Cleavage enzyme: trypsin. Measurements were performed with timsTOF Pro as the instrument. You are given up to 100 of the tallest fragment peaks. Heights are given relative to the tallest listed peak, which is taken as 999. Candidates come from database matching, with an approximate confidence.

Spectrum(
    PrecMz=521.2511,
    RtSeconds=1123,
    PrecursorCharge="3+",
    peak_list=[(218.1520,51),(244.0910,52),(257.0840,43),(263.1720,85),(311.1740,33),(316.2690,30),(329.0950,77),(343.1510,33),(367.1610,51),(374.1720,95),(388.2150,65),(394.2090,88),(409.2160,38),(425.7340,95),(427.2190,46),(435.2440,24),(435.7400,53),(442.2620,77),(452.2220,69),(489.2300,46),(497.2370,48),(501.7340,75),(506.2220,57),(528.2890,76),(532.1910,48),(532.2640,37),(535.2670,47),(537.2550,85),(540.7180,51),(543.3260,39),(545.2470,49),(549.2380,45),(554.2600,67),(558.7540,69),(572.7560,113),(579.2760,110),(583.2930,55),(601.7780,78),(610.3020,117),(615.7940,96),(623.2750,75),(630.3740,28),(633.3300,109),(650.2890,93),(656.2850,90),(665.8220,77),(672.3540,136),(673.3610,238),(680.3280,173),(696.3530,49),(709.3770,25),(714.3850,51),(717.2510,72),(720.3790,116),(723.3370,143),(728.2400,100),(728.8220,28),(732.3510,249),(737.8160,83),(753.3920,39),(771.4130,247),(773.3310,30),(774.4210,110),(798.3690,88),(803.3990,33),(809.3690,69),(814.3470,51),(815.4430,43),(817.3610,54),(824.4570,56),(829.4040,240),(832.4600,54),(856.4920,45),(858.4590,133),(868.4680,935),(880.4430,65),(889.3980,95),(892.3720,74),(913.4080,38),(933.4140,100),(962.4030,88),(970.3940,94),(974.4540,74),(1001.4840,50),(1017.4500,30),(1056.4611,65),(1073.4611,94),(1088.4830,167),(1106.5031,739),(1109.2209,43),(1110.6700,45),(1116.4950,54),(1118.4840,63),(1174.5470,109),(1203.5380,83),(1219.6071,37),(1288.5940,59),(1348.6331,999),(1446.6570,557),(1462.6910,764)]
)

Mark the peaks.
218.1520,y2
506.2220,int. INYD
545.2470,y9-NH3²⁺
549.2380,int. NYDR
601.7780,y10-NH3²⁺
610.3020,y10²⁺
615.7940,b10²⁺
665.8220,y11-H2O²⁺
714.3850,y6
723.3370,y12-NH3²⁺
829.4040,y7
974.4540,y8-H2O
1106.5031,y9
1219.6071,y10
1348.6331,y11
1462.6910,y12

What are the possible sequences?
1. VNEINYDRPENAK - firm